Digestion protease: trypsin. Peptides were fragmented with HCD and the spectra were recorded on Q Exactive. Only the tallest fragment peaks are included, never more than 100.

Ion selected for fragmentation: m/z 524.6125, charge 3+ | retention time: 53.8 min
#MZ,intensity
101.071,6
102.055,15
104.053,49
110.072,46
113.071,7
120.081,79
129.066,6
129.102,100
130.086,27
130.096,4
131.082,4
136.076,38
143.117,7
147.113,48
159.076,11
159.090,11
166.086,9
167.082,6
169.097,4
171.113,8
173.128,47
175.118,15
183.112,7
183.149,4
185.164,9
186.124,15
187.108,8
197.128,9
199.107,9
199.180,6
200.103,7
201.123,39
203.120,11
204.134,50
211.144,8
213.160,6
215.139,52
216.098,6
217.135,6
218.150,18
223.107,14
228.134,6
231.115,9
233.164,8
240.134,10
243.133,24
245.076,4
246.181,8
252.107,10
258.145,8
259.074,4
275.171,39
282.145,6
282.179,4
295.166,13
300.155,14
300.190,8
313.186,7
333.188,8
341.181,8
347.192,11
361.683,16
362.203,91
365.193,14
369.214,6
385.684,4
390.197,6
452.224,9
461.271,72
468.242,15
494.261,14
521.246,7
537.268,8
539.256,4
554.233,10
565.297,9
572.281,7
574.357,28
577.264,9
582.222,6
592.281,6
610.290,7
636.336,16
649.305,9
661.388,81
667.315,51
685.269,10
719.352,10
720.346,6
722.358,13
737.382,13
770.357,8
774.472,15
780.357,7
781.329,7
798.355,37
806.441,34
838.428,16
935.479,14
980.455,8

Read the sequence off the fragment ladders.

The precursor is at m/z 524.6125, its charge is 3+, and its neutral mass is 1570.816 Da.

y series, read from the C-terminus, beginning at water plus a proton (19.018):
y1 147.113: +128.095 = K
y2 204.134: +57.021 = G
y3 275.171: +71.037 = A
y4 362.203: +87.032 = S
y5 461.271: +99.068 = V
y6 574.357: +113.086 = L/I
y7 661.388: +87.031 = S
y8 774.472: +113.084 = L/I
End of the y ladder to MH+: 797.35 = unidentified residues

Reading from the N-terminal end, the b series starts at a proton (1.007):
b2 228.134: +227.127 = maybe A + R, or L/I + N, or Q + V; order not shown
b3 365.193: +137.059 = H
b4 452.224: +87.031 = S
b5 539.256: +87.032 = S
b6 610.290: +71.034 = A
b7 667.315: +57.025 = G
b8 798.355: +131.040 = M

The steps fix (227.127 Da)HSSAGMLSLVSAGK, where a mass stands for residues that they leave open. L = Leu or Ile.

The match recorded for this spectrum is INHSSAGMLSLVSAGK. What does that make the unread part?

The gap of 227.127 is IN, calculated 227.127.
Whole peptide: calculated 1570.814 Da, measured 1570.816.

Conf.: 99%
Matched peaks: {"101.071": "int AG-CO", "104.053": "imm M", "110.072": "imm H", "129.066": "int AG", "129.102": "y1-H2O", "130.086": "y1-NH3", "131.082": "int SA-CO", "147.113": "y1", "159.076": "int SA", "173.128": "int LS-CO", "183.112": "int LS-H2O", "185.164": "int LV-CO", "186.124": "y2-H2O", "187.108": "y2-NH3", "201.123": "int LS", "204.134": "y2", "213.160": "int LV", "216.098": "int SAG", "228.134": "b2", "252.107": "int NH", "258.145": "y3-NH3", "275.171": "y3", "282.179": "int SLV-H2O", "300.190": "int SLV", "362.203": "y4", "365.193": "b3", "452.224": "b4", "461.271": "y5", "521.246": "b5-H2O", "539.256": "b5", "574.357": "y6", "592.281": "b6-H2O", "610.290": "b6", "649.305": "b7-H2O", "661.388": "y7", "667.315": "b7", "770.357": "a8", "774.472": "y8", "781.329": "b8-NH3", "798.355": "b8", "980.455": "b10-H2O"}